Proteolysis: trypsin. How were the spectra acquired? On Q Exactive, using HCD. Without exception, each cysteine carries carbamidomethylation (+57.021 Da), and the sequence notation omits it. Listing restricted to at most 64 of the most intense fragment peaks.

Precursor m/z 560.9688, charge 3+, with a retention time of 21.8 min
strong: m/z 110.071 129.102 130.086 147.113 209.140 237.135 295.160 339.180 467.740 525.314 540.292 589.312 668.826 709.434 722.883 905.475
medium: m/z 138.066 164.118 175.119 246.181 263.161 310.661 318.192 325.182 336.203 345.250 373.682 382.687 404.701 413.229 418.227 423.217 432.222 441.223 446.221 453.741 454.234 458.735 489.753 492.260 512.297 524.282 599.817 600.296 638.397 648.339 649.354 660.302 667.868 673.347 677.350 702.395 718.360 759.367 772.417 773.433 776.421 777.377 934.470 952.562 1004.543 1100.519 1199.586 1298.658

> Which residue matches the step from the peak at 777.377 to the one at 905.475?
The gap comes to 128.098. The residue that fits is lysine (K), residue mass 128.095.

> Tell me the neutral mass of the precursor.
1679.885 Da, the result of (m/z minus 1.00728) times 3.

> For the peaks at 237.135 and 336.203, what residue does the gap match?
gap=99.068; residue=valine (V); residue mass=99.068

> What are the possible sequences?
HVVFGHVKEGMDVVK - near certain, 99%

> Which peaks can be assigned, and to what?
imm. H = 110.071, a2 = 209.140, b2 = 237.135, y1-H2O = 129.102, y1 = 147.113, y8 = 905.475, b5 = 540.292, b6^2 = 339.180, y1-NH3 = 130.086, b12^2 = 668.826, y13^2 = 722.883, b6 = 677.350, y7 = 777.377, y2 = 246.181, y7-H2O = 759.367, y14^2 = 772.417, b3 = 336.203, b13^2 = 718.360, y6 = 648.339, int. VFGH = 441.223, b3-H2O = 318.192, y9 = 1004.543, a6 = 649.354, y12^2 = 673.347, b7 = 776.421, y3 = 345.250, a5 = 512.297, y11^2 = 599.817